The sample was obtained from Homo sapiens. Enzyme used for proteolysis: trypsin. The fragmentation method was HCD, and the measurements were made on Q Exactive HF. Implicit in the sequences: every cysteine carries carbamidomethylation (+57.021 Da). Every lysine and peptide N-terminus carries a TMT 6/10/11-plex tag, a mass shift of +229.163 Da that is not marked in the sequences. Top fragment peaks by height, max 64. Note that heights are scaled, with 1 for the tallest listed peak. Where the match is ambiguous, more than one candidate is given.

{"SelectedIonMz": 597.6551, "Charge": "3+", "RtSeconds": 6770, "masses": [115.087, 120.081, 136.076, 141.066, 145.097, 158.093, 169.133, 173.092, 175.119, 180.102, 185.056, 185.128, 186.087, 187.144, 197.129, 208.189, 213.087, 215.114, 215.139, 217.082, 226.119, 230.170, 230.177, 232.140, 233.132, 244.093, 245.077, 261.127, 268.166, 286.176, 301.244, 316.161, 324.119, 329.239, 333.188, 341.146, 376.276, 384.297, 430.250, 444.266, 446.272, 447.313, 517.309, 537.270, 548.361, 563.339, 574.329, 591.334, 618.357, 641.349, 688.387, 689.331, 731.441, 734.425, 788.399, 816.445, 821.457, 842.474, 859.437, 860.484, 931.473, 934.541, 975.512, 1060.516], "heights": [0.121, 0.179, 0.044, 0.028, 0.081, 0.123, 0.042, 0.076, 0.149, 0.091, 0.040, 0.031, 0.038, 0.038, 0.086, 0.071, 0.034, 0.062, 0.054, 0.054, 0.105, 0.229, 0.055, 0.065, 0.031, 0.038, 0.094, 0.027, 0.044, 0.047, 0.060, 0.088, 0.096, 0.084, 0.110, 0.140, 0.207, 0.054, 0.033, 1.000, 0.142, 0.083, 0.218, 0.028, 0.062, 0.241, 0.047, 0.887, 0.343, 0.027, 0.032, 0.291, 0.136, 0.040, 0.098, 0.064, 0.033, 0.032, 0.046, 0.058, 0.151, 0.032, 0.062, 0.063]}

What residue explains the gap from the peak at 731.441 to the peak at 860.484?
Peak-to-peak difference 129.043; matches glutamine (Q) with deamidation, residue mass 129.043.

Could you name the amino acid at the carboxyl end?
Arginine, symbol R.

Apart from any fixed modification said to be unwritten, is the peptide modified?
Yes, specifically deamidation on Q7.

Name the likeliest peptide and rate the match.
* VDFPQDQ[Deamidated]LTALTGR | 99%

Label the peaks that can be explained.
y1 at 175.119, y2 at 232.140, y3 at 333.188, y4 at 446.272, y5 at 517.309, y6 at 618.357, y7 at 731.441, y8 at 860.484, y9 at 975.512, b1 at 329.239, b2 at 444.266, b3 at 591.334, b4 at 688.387, b5 at 816.445, b6 at 931.473, b7 at 1060.516, y1-NH3 at 158.093, y2-NH3 at 215.114, y3-NH3 at 316.161, y8-H2O at 842.474, a1 at 301.244, a3 at 563.339, int. TA-CO at 145.097, int. TA at 173.092, int. AL at 185.128, int. LT-CO at 187.144, int. LT-H2O at 197.129, int. LT at 215.139, int. DQ[Deamidated]-CO at 217.082, int. PQ at 226.119, int. QD at 244.093, int. DQ[Deamidated] at 245.077, int. LTA-H2O at 268.166, int. LTA at 286.176, int. PQD at 341.146, imm. F at 120.081, tag ion at 230.170

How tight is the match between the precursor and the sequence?
The calculated m/z equals 597.6544; accordingly, the error equals +1.2 ppm.

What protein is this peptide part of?
Malate dehydrogenase, mitochondrial (MDH2, P40926), residues 216 to 229.

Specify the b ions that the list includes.
b1, b2, b3, b4, b5, b6 and b7.

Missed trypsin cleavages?
No, none.